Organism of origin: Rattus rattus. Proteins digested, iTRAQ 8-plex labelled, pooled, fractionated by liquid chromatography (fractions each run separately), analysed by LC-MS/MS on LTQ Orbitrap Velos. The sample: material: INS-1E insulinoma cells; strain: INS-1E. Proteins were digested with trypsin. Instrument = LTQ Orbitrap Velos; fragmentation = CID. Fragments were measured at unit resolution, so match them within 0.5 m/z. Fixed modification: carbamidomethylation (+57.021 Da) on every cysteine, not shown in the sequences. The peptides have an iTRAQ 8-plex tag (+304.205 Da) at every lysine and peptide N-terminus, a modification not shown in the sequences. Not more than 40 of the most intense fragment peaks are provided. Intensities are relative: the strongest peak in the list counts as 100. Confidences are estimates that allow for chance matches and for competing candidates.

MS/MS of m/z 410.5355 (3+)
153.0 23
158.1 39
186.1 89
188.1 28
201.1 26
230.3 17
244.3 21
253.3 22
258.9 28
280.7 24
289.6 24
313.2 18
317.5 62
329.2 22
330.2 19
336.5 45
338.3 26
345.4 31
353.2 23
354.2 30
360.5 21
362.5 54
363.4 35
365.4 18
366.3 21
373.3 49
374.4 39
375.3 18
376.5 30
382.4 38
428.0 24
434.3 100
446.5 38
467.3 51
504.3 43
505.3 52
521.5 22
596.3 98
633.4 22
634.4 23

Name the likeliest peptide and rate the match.
EAEEEYR [very strong]

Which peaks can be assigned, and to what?
b1+ (434.3), y4+ (596.3), b2+ (505.3), y3+ (467.3), b4-H2O++ (373.3), b4++ (382.4), y2+ (338.3), b3+ (634.4)

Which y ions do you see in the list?
y2, y3 and y4.

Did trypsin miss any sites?
Missed sites: 0.